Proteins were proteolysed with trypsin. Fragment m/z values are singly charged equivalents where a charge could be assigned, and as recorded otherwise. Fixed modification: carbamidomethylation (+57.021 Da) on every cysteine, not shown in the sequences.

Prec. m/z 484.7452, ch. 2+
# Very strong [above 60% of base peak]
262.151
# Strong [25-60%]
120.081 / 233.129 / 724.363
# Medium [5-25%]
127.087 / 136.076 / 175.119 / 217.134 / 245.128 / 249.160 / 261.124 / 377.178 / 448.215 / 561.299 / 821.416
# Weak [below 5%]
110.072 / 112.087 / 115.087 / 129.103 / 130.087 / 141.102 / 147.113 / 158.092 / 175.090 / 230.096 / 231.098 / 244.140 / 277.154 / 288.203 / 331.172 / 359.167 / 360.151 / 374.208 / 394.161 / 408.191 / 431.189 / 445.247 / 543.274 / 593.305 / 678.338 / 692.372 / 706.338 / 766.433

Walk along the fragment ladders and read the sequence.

Given a precursor m/z of 484.7452 and a charge of 2+, the neutral mass equals 967.476 Da.

y series, reading in from the C-terminus, initial value water plus a proton (19.018):
y1 175.119: +156.101 = R
y2 262.151: +87.032 = S
y3 377.178: +115.027 = possibly D
y4 448.215: +71.037 = A
y5 561.299: +113.084 = L/I
y6 724.363: +163.064 = Y
y7 821.416: +97.053 = P
From the last y ion to the intact peptide (MH+): 147.07 = F

b ions: N-terminus first, starting mass one proton (1.007):
b2 245.128: +244.121 = a mass that would fit F + P, or L/I + M
b3 408.191: +163.063 = Y

That gives FPYLA<115.027>SR; these steps do not settle the rest. Read L as L or I.

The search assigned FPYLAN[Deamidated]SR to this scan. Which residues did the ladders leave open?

115.027: N[Deamidated], 115.027 by calculation
Peptide mass: 967.476 Da (calculated).

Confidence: 99%
Fragment matches: {"immonium R-NH3": 112.087, "immonium F": 120.081, "immonium Y": 136.076, "y1-NH3": 158.092, "y1": 175.119, "a2": 217.134, "PY-CO internal": 233.129, "y2-H2O": 244.140, "b2": 245.128, "YL-CO internal": 249.160, "PY internal": 261.124, "y2": 262.151, "YL internal": 277.154, "y3-H2O": 359.167, "y3-NH3": 360.151, "PYL internal": 374.208, "y3": 377.178, "b3": 408.191, "y4-NH3": 431.189, "PYLA internal": 445.247, "y4": 448.215, "y5": 561.299, "y6": 724.363, "y7": 821.416}